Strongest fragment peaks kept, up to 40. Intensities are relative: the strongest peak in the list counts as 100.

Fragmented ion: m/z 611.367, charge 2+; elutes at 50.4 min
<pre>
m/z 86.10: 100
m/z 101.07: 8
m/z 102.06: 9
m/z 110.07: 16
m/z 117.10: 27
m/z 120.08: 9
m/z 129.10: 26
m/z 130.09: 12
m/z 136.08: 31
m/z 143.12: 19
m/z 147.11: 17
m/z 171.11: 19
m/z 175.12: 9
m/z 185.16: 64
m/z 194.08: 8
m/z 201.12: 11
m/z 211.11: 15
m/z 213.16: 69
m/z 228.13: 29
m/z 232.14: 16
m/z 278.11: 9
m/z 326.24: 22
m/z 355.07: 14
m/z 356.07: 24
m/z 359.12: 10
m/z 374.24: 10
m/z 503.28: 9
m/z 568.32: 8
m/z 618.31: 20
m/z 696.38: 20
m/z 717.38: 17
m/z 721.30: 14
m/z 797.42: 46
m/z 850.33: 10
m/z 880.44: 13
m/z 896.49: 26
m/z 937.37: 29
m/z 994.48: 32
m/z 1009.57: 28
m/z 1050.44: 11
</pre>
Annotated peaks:
- 147.11: y1
- 374.24: y4
- 568.32: y6
- 696.38: y8
- 797.42: y9
- 896.49: y10
- 1009.57: y11
- 213.16: b2
- 326.24: b3
- 129.10: y1-H2O
- 130.09: y1-NH3
- 185.16: a2
- 143.12: internal-GI-CO
- 171.11: internal-GI
- 201.12: internal-VT
- 228.13: internal-GIG
- 86.10: immonium L/I
- 110.07: immonium H
Suggested sequence: IVLVTGAGHGIGK (prob. 0.99)
Formula: C55H96N16O15; Calculated monoisotopic mass: 1220.7241 Da; Explained intensity: 61%; Backbone bonds with an ion: 7 of 12; Neutral mass: 1220.719 Da

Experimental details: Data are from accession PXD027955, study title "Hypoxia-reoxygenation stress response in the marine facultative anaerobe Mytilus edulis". Taxon: Mytilus edulis. Sample conditions: material: digestive gland mitochondria; extract: phosphoprotein enrichment; treatment: hypoxia-reoxygenation (10 min anoxia, 15 min reoxygenation). Enzymatic digestion was performed using trypsin. Acquired on Q Exactive.